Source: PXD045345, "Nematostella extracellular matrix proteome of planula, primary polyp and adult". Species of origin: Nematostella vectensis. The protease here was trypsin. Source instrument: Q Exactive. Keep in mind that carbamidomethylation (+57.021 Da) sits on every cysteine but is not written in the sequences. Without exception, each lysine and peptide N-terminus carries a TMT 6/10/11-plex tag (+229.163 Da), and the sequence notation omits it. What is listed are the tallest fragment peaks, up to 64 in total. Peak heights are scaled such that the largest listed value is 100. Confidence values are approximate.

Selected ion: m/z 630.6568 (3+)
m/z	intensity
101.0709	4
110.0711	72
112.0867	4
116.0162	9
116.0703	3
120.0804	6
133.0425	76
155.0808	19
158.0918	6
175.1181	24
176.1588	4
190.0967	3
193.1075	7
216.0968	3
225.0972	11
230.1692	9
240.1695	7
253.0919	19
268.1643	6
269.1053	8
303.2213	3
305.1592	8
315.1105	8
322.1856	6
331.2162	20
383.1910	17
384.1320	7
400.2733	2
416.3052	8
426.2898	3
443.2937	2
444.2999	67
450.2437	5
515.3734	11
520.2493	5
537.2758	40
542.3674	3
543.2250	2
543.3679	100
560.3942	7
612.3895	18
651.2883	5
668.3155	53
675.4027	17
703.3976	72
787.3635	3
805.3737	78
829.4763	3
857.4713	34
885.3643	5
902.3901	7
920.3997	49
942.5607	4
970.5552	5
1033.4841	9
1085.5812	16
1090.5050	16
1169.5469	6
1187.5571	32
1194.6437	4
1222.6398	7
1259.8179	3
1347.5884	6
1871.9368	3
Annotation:
* 175.1181 = y_1+
* 322.1856 = y_2+
* 450.2437 = y_3+
* 537.2758 = y_4+
* 668.3155 = y_5+
* 805.3737 = y_6+
* 920.3997 = y_7+
* 1033.4841 = y_8+
* 1090.5050 = y_9+
* 1187.5571 = y_10+
* 1347.5884 = y_11+
* 331.2162 = b_1+
* 444.2999 = b_2+
* 543.3679 = b_3+
* 703.3976 = b_4+
* 857.4713 = b_6+
* 970.5552 = b_7+
* 1085.5812 = b_8+
* 1222.6398 = b_9+
* 158.0918 = y_1-NH3+
* 305.1592 = y_2-NH3+
* 520.2493 = y_4-NH3+
* 651.2883 = y_5-NH3+
* 787.3635 = y_6-H2O+
* 902.3901 = y_7-H2O+
* 1169.5469 = y_10-H2O+
* 426.2898 = b_2-H2O+
* 303.2213 = a_1+
* 416.3052 = a_2+
* 515.3734 = a_3+
* 675.4027 = a_4+
* 829.4763 = a_6+
* 942.5607 = a_7+
* 1194.6437 = a_9+
* 155.0808 = internal PG
* 216.0968 = internal SQ
* 225.0972 = internal DH-CO
* 253.0919 = internal DH
* 268.1643 = internal PGI
* 269.1053 = internal HM
* 315.1105 = internal CPG
* 383.1910 = internal PGID
* 384.1320 = internal DHM
* 101.0709 = immonium Q
* 110.0711 = immonium H
* 112.0867 = immonium R-NH3
* 120.0804 = immonium F
* 133.0425 = immonium C(cam)
* 230.1692 = cleaved tag
Likeliest peptide: TLVCPGIDHMSQFR
Confidence: near certain
Lower-ranked matches: -
Monoisotopic mass: 1888.9491 Da
Error: -0.3 ppm
Taxon: Nematostella vectensis
Measured neutral mass: 1888.949 Da
Order taken from the database: none